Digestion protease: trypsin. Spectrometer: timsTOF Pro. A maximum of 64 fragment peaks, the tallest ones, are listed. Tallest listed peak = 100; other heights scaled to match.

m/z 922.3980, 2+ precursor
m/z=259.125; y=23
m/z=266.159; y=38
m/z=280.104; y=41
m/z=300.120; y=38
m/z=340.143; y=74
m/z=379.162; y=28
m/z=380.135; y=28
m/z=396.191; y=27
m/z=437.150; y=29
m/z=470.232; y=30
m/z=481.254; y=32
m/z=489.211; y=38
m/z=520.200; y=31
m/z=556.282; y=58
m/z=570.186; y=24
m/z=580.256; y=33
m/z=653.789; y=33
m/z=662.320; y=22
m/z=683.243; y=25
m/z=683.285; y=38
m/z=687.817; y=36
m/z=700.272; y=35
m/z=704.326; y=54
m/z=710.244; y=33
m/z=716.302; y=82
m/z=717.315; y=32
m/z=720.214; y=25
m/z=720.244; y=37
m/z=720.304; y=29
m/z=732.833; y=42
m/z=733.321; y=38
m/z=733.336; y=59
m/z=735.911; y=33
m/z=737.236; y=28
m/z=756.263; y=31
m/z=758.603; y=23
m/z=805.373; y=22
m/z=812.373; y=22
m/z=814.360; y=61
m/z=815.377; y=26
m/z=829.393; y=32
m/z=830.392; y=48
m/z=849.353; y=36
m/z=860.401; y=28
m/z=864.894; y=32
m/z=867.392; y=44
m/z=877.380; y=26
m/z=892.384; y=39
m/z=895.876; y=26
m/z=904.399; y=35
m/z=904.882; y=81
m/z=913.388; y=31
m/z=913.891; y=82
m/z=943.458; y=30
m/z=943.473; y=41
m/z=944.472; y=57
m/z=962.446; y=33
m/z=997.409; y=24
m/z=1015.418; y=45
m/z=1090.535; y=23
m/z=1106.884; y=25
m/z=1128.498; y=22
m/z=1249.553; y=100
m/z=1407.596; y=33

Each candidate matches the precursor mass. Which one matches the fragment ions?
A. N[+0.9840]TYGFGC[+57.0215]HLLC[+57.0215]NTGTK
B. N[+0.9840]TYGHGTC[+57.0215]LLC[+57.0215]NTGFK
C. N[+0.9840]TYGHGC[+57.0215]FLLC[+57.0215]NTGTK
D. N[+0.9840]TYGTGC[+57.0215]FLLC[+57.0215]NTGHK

N[+0.9840]TYGTGC[+57.0215]FLLC[+57.0215]NTGHK, labeled D. Matched b and y ions by option: 5 for A, 5 for B, 5 for C and 10 for D.

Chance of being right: 99%
Fragment assignments: {"556.282": "y(5)", "716.302": "y(6)", "829.393": "y(7)", "704.326": "y(12)(2+)", "732.833": "y(13)(2+)", "814.360": "y(14)(2+)", "864.894": "y(15)(2+)", "1015.418": "b(9)", "1128.498": "b(10)", "849.353": "b(15)(2+)", "266.159": "y(2)-H2O", "812.373": "y(7)-NH3", "805.373": "y(14)-H2O(2+)", "520.200": "b(5)-H2O", "997.409": "b(9)-H2O", "913.388": "p-H2O(2+)", "913.891": "p-NH3(2+)", "379.162": "int. YGTG", "489.211": "int. LC[+57.0215]NT", "733.336": "y(13)(2+) 13C"}